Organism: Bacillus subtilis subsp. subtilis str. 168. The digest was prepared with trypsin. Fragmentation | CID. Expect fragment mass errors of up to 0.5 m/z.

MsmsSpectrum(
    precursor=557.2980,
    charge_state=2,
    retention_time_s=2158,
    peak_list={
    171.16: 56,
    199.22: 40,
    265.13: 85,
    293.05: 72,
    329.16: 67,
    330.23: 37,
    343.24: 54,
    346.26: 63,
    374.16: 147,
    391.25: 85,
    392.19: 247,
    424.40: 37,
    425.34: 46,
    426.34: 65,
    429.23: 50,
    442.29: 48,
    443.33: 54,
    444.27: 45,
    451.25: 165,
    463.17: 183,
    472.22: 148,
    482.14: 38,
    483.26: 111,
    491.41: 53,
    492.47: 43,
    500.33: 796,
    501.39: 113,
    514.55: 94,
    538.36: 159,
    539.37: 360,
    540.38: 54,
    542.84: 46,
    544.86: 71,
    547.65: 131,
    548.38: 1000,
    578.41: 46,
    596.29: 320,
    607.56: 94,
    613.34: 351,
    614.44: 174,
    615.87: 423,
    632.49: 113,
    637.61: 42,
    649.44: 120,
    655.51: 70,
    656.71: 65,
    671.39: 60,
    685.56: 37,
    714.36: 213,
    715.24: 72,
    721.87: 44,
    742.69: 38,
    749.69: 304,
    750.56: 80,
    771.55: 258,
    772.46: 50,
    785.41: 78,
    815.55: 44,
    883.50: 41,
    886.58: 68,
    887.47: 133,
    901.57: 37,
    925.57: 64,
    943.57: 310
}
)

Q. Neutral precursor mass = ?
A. Neutral mass: 1112.581 Da; formula: (m/z − 1.00728) × 2.

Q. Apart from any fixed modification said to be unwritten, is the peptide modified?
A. No, none to report.

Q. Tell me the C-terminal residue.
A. R, arginine.

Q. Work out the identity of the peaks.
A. y4 (500.33) | y5 (613.34) | y6 (714.36) | y7 (771.55) | y8 (886.58) | y9 (943.57) | y9^2 (472.22) | b2 (171.16) | b4 (343.24) | b7 (614.44) | y9-18 (925.57) | b6-18 (483.26) | b7-18 (596.29) | prec-18^2 (548.38) | y6 isotope (715.24) | y7 isotope (772.46)

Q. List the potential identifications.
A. GIGDGTLPIDR
Conf.: 0.99

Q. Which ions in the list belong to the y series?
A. y4, y5, y6, y7, y8 and y9.

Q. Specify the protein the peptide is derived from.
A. Aminopyrimidine aminohydrolase (tenA, P25052), residues 26 to 36.

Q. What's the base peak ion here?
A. The signal at m/z 548.38 corresponds to prec-18^2, namely the whole peptide after loss of water.

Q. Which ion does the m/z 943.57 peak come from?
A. m/z: 943.57 | Ion: y9 | Description: the last 9 residues (GDGTLPIDR), charge 1+